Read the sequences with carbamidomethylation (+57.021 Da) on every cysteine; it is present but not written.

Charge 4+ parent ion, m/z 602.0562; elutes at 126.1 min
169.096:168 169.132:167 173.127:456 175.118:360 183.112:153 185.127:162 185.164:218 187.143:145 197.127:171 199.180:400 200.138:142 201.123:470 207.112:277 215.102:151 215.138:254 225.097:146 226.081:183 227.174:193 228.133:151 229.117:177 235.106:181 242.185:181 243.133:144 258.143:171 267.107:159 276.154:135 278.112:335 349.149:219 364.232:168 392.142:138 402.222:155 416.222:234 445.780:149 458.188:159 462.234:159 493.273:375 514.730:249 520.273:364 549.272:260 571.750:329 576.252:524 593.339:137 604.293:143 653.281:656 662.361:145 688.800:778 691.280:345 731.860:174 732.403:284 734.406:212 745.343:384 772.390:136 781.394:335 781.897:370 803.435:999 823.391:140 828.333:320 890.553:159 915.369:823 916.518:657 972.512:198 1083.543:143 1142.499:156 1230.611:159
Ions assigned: y1 = 175.118, y4 = 416.222, y5 = 576.252, y6 = 691.280, y7 = 828.333, y8 = 915.369, y8^2 = 458.188, y9^2 = 514.730, y10 = 1142.499, y10^2 = 571.750, y11^2 = 653.281, y12^2 = 688.800, y13^2 = 745.343, b2 = 227.174, b3 = 364.232, b4 = 493.273, b7 = 732.403, b8 = 803.435, b8^2 = 402.222, b9 = 916.518, a2 = 199.180, int(PA) = 169.096, int(IS-28) = 173.127, int(IS-18) = 183.112, int(AL) = 185.127, int(NI-28) = 200.138, int(IS) = 201.123, int(AY-28) = 207.112, int(SH) = 225.097, int(NI) = 228.133, int(AY) = 235.106, int(HE) = 267.107, int(YN) = 278.112, int(AYN) = 349.149, int(LAYN) = 462.234
Match: LIHEPAAALLAYNISHDCPSGR
Est. probability: 99%
Monoisotopic mass: 2404.1958 Da
Precursor error: -0.0 ppm
Share of listed intensity explained: 68%
Bonds covered: 16 of 21
Species: Sparus aurata

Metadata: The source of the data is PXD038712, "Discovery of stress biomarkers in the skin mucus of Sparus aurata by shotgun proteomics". Biological source: Sparus aurata. Conditions of this sample: material: skin mucus; treatment: hypoxia. Proteins were proteolysed with trypsin. For these measurements the instrument was Q Exactive.